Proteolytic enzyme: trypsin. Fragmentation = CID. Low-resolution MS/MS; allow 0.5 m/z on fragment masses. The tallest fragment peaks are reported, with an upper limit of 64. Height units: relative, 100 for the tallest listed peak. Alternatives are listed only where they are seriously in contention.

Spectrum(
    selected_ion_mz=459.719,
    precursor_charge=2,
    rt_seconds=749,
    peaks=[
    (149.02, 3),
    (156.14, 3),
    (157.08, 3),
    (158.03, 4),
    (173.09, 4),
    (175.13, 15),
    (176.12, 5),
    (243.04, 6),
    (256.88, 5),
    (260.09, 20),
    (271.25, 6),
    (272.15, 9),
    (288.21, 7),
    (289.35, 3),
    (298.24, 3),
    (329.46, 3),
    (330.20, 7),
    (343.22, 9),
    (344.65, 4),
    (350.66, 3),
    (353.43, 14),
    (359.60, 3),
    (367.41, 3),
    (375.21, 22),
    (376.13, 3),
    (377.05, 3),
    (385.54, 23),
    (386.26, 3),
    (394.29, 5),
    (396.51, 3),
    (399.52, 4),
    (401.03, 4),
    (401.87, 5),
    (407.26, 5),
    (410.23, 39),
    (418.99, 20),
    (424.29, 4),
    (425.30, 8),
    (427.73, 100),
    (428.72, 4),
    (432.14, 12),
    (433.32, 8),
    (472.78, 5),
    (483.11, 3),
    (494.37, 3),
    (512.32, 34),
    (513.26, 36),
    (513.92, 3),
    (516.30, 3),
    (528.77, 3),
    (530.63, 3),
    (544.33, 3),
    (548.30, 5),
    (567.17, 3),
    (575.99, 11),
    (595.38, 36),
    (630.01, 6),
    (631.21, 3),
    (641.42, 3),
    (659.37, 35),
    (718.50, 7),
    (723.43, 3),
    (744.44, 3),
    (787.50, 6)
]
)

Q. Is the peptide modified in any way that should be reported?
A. Yes. Modification entry: oxidation on M3.

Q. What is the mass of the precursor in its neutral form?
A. From (m/z − 1.00728) × 2 we get 917.423 Da.

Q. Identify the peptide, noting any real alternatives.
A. MQM(ox)HSLR (firm, 99%)

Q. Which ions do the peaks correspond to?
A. {"y1": 175.13, "y2": 288.21, "y3": 375.21, "y4": 512.32, "y5": 659.37, "b2": 260.09, "b3": 407.26, "b4": 544.33, "b6": 744.44, "y1-H2O": 157.08, "y4-H2O": 494.37, "y5-H2O": 641.42, "b2-NH3": 243.04, "y3 13C": 376.13}

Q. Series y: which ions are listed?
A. y1, y2, y3, y4 and y5.